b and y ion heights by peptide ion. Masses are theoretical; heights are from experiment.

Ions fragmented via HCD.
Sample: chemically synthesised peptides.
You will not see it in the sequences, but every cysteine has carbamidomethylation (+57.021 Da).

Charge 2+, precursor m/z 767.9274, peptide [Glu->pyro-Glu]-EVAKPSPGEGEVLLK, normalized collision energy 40
147.11,999 <y1>
211.11,40 <b2>
260.20,819 <y2>
282.14,110 <b3>
373.28,340 <y3>
410.24,110 <b4>
439.22,20 <b9^2>
471.27,230 <y9^2>
472.35,370 <y4>
507.29,200 <b5>
594.32,260 <b6>
601.39,60 <y5>
658.41,250 <y6>
748.40,40 <b8>
787.46,80 <y7>
844.48,180 <y8>
877.44,120 <b9>
934.46,200 <b10>
941.53,839 <y9>
1028.56,180 <y10>
1063.51,679 <b11>
1125.61,569 <y11>
1162.57,280 <b12>
1275.66,80 <b13>

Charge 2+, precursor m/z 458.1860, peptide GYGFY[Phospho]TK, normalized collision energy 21
221.09,210 <b2>
278.11,50 <b3>
348.14,30 <y5^2>
429.68,80 <y6^2>
491.19,80 <y3>
638.26,80 <y4>
695.28,999 <y5>

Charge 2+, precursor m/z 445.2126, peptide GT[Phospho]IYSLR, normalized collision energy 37
175.12,230 <y1>
288.20,50 <y2>
375.24,330 <y3>
538.30,999 <y4>
651.38,130 <y5>

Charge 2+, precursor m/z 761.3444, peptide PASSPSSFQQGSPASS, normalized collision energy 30
169.10,470 <b2>
193.08,230 <y2>
256.13,420 <b3>
343.16,340 <b4>
361.17,999 <y4>
448.20,70 <y5>
614.28,70 <b7>
633.28,70 <y7>
889.41,140 <b9>
1017.46,60 <b10>
1161.52,310 <b12>
1329.61,70 <b14>

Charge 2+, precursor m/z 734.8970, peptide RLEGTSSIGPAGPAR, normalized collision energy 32
175.12,569 <y1>
270.19,50 <b2>
343.21,60 <y3>
399.24,659 <b3>
400.23,170 <y4>
451.24,40 <b9^2>
535.29,50 <b11^2>
568.32,120 <y6>
625.34,210 <y7>
644.34,50 <b6>
731.37,160 <b7>
738.43,110 <y8>
825.46,100 <y9>
844.45,360 <b8>
901.47,360 <b9>
912.49,160 <y10>
1013.54,140 <y11>
1069.56,420 <b11>
1070.56,999 <y12>
1126.59,579 <b12>
1199.60,270 <y13>
1294.68,330 <b14>
1312.69,470 <y14>

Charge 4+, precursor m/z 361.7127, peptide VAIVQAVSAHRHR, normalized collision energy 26
171.11,120 <b2>
175.12,180 <y1>
255.14,20 <y6^3>
284.20,220 <b3>
288.16,20 <y7^3>
303.17,30 <y4^2>
312.18,50 <y2>
338.69,70 <y5^2>
382.21,999 <y6^2>
383.27,120 <b4>
387.55,10 <y10^3>
431.74,509 <y7^2>
467.26,779 <y8^2>
511.32,50 <b5>
531.29,370 <y9^2>
580.82,290 <y10^2>
582.36,40 <b6>

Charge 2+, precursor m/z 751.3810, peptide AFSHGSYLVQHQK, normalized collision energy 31
147.11,240 <y1>
219.11,160 <b2>
275.17,310 <y2>
306.14,50 <b3>
412.23,619 <y3>
443.20,270 <b4>
500.23,180 <b5>
540.29,200 <y4>
587.26,170 <b6>
598.81,809 <y10^2>
614.30,120 <b11^2>
639.36,210 <y5>
642.33,709 <y11^2>
678.33,340 <b12^2>
715.86,170 <y12^2>
750.32,240 <b7>
752.44,190 <y6>
863.40,350 <b8>
915.50,190 <y7>
962.47,380 <b9>
1002.54,270 <y8>
1059.56,999 <y9>
1090.53,420 <b10>
1196.62,130 <y10>
1227.59,140 <b11>
1283.65,130 <y11>

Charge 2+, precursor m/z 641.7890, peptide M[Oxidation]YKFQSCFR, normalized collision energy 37
175.12,120 <y1>
311.11,50 <b2>
322.19,40 <y2>
439.20,20 <b3>
482.22,60 <y3>
486.74,120 <y7^2>
568.27,30 <y8^2>
569.25,280 <y4>
586.27,20 <b4>
697.31,440 <y5>
844.38,999 <y6>
972.47,350 <y7>
1135.54,70 <y8>

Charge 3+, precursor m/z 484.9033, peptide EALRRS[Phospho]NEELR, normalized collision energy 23
175.12,90 <y1>
288.20,679 <y2>
313.69,60 <b5^2>
397.19,350 <b6^2>
417.25,120 <y3>
454.21,80 <b7^2>
492.22,120 <y7^2>
518.73,170 <b8^2>
546.29,120 <y4>
570.27,90 <y8^2>
583.25,999 <b9^2>
626.81,220 <y9^2>
639.80,70 <b10^2>
660.33,270 <y5>
662.33,120 <y10^2>